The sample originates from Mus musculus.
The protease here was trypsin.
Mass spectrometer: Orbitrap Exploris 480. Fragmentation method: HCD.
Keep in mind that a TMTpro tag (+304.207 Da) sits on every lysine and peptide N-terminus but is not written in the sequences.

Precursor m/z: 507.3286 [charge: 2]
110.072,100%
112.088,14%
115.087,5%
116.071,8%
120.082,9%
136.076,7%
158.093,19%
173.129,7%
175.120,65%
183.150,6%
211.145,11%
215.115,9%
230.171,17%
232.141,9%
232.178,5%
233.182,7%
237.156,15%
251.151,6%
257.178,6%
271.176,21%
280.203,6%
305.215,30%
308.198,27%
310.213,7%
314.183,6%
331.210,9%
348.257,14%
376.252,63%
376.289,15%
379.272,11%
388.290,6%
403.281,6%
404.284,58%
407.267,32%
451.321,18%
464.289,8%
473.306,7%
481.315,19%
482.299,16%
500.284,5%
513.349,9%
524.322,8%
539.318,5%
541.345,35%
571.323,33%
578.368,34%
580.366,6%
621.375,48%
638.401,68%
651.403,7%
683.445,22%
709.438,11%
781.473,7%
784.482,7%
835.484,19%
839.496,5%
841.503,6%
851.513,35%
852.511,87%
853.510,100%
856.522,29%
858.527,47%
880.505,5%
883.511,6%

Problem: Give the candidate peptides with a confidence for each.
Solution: APPLVGR, probability 95%

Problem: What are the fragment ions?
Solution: 112.09 imm. R-NH3, 158.09 y1-NH3+, 175.12 y1+, 215.12 y2-NH3+, 232.14 y2+, 271.18 y5++, 305.22 tag ion, 308.20 int PPL, 310.21 int PLV, 314.18 y3-NH3+, 331.21 y3+, 348.26 a1+, 376.25 b1+, 407.27 int PPLV, 464.29 int PPLVG, 473.31 b2+, 524.32 y5-NH3+, 541.35 y5+, 621.38 y6-NH3+, 638.40 y6+, 683.45 b4+

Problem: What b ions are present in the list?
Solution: b1, b2 and b4.

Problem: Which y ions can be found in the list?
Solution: y1, y2, y3, y5 and y6.

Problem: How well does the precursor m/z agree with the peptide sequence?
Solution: The calculated m/z comes out at 507.3250, for an error of +7.1 ppm.